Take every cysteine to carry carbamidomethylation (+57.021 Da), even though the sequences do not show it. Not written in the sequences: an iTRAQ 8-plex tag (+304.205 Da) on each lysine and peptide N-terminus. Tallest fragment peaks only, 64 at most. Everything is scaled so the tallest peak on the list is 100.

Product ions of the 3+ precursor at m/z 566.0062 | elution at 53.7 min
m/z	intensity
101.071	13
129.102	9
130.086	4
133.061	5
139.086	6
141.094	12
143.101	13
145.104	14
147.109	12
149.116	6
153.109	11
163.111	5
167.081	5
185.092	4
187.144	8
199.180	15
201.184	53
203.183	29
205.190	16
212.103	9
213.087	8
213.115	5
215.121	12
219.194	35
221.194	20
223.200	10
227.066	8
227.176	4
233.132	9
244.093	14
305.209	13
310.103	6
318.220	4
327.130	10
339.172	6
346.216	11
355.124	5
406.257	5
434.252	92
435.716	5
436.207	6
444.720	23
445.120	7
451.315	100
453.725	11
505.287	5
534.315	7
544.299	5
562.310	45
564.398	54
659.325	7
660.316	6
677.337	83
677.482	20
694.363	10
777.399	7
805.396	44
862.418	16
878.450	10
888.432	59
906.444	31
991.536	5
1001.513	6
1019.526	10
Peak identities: Q immonium (101.071), internal LL-28 (199.180), internal LL (227.176), internal QD (244.093), tag ion (305.209), a1 (406.257), b1 (434.252), y1 (451.315), a2 (534.315), b2-18 (544.299), b2 (562.310), y2 (564.398), b3-18 (659.325), b3-17 (660.316), b3 (677.337), y3 (677.482), a4 (777.399), b4 (805.396), a5 (878.450), b5-18 (888.432), b5 (906.444), a6 (991.536), b6-18 (1001.513), b6 (1019.526)
Leading candidate: EQDQTLLLK
Est. probability: 99%
PTMs: only the fixed ones; Calculated mass: 1695.0028 Da; Mass error: -3.6 ppm; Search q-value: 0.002; From protein: Cytoplasmic linker associated protein 1 (Clasp1, F1LNQ9); Residues: 109-117; Neutral mass: 1694.997 Da

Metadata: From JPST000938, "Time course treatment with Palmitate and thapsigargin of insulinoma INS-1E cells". The sample material stems from Rattus rattus. Experimental condition: material: INS-1E insulinoma cells; strain: INS-1E. Proteolysis: trypsin. The instrument in this experiment was LTQ Orbitrap Velos; ions were fragmented by HCD.